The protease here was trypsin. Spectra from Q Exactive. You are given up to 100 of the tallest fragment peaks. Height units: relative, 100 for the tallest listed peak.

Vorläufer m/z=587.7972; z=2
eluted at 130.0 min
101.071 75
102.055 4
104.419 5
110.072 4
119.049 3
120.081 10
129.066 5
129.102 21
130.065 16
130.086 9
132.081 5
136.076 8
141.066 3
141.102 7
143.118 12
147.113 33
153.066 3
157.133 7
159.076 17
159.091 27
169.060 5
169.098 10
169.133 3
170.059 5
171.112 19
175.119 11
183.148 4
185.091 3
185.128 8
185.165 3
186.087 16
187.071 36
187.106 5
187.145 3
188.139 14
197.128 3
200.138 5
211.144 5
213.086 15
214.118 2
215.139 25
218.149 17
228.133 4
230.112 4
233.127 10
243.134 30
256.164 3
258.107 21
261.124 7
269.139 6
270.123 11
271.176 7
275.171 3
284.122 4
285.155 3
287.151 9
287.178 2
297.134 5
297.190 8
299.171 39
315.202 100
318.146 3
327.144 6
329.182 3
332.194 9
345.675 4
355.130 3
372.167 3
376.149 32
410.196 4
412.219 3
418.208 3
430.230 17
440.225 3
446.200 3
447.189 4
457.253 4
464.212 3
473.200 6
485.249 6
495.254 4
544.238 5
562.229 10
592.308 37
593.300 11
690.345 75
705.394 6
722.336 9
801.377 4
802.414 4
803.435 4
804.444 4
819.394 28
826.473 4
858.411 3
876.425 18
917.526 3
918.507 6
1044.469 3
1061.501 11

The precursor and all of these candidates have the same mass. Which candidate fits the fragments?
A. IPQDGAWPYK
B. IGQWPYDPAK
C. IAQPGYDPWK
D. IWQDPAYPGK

Answer B: IGQWPYDPAK.

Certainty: 99%
Annotated peaks: 101.071 (Q immonium), 129.102 (y1-H2O), 130.086 (y1-NH3), 136.076 (Y immonium), 143.118 (a2), 147.113 (y1), 159.091 (W immonium), 171.112 (b2), 200.138 (y2-H2O), 218.149 (y2), 271.176 (a3), 284.122 (internal DPA), 297.190 (y3-H2O), 299.171 (b3), 315.202 (y3), 345.675 (y6++), 372.167 (internal GQW), 376.149 (internal PYD), 412.219 (y4-H2O), 430.230 (y4), 447.189 (internal YDPA), 457.253 (a4), 473.200 (internal PYDP), 485.249 (b4), 544.238 (internal PYDPA), 562.229 (internal WPYD), 690.345 (y6), 858.411 (y7-H2O), 876.425 (y7), 1044.469 (y9-NH3), 1061.501 (y9)